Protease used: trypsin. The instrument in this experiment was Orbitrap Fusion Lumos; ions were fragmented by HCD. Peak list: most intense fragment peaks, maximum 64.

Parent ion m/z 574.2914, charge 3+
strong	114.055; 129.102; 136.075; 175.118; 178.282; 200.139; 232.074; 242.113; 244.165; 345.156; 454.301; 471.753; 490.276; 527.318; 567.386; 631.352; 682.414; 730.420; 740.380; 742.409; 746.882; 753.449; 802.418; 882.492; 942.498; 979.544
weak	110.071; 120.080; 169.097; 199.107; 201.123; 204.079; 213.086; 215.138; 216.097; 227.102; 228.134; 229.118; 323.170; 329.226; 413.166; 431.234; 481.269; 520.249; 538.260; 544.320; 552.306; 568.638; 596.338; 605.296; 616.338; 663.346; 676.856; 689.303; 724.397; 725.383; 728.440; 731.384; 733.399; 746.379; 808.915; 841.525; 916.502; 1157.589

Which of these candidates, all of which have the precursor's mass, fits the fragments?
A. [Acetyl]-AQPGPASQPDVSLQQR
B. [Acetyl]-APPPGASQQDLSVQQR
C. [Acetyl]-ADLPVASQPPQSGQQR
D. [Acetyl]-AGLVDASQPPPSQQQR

Answer: A

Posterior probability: 99%
Peak identities:
175.118,y1
431.234,y3
544.320,y4
631.352,y5
730.420,y6
942.498,y8
471.753,y8 2+
1157.589,y10
663.346,y12 2+
740.380,y14 2+
114.055,b1
242.113,b2
323.170,int. PGPA
538.260,int. PGPASQ